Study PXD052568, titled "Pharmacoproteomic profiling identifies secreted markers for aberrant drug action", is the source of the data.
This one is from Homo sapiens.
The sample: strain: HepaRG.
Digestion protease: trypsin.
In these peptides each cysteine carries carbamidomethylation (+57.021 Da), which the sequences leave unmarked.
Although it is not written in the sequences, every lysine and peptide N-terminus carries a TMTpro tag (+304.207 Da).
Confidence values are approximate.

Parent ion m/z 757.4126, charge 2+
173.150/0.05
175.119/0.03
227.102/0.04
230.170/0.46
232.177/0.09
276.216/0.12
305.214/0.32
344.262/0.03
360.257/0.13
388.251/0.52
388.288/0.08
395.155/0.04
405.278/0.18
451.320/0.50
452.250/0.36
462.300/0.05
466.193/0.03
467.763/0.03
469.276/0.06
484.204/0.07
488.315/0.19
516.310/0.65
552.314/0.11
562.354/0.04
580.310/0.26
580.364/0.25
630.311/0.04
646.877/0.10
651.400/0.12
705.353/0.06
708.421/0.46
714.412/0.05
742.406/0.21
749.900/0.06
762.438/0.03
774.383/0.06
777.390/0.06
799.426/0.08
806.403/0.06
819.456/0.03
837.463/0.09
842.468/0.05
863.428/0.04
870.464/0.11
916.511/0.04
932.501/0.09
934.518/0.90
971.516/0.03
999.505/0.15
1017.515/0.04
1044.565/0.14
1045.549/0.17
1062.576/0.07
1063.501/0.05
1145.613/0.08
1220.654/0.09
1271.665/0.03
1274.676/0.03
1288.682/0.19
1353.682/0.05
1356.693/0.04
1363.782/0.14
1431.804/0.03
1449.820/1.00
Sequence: M[Oxidation]QPEGAEK - firm, 99%
Elemental formula: C52[13C]14H110N12[15N]4O21S; Calculated monoisotopic mass: 1512.8103 Da; Error: +0.2 ppm; Explained intensity: 54%; Protein: Aquaporin-9 (AQP9, O43315); Protein's organism: Homo sapiens; Precursor neutral mass: 1512.811 Da
Peak assignments:
305.214  tag ion
451.320  y1
452.250  b1
467.763  y6 2+
484.204  internal PEGAE
516.310  b2-CH4SO
552.314  a2
562.354  y2-H2O
580.310  b2
580.364  y2
651.400  y3
708.421  y4
742.406  b4-CH4SO
799.426  b5-CH4SO
806.403  b4
819.456  y5-H2O
837.463  y5
863.428  b5
870.464  b6-CH4SO
916.511  y6-H2O
934.518  y6
999.505  b7-CH4SO
1044.565  y7-H2O
1045.549  y7-NH3
1062.576  y7
1063.501  b7